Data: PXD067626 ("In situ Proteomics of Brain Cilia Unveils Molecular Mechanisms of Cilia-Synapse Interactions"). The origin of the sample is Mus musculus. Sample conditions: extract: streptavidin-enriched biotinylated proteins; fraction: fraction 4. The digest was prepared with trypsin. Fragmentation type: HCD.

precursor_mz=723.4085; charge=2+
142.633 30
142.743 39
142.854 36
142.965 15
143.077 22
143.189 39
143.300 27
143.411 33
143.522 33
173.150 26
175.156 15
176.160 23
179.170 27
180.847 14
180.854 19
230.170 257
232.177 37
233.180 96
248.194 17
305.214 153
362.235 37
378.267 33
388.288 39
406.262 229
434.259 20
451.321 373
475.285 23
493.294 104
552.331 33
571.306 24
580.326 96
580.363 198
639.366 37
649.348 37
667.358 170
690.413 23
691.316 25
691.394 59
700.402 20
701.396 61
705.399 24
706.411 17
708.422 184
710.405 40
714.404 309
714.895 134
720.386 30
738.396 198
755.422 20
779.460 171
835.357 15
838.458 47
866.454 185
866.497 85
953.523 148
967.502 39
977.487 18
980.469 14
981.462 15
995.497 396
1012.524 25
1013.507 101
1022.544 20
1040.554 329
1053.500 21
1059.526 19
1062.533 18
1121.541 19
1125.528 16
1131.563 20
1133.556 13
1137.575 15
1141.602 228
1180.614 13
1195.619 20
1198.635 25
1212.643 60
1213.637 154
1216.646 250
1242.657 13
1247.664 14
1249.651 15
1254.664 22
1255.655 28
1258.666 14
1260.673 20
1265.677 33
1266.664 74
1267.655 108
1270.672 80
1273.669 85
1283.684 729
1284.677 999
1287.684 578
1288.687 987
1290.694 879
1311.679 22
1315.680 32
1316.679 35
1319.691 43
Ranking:
#1 [TMTpro]-TSSSAQEK[TMTpro] [almost certain]
Modified residues: a TMTpro tag on the N-terminus and a TMTpro tag on K8
Elemental formula: C48[13C]14H106N12[15N]4O22
Monoisotopic mass: 1444.8019 Da
Precursor mass error: +0.4 ppm
Bonds covered: 7 of 7
From protein: Protein bassoon (Bsn, O88737)
Residues: 614-621
Species: Mus musculus
Assigned peaks:
mz,ion
451.32,y1
580.36,y2
708.42,y3
779.46,y4
866.50,y5
953.52,y6
1040.55,y7
406.26,b1
493.29,b2
580.33,b3
667.36,b4
738.40,b5
866.45,b6
995.50,b7
690.41,y3-H2O
691.39,y3-NH3
1022.54,y7-H2O
475.29,b2-H2O
649.35,b4-H2O
720.39,b5-H2O
977.49,b7-H2O
378.27,a1
552.33,a3
639.37,a4
710.41,a5
838.46,a6
967.50,a7
714.40,precursor-H2O++
714.90,precursor-NH3++
305.21,whole tag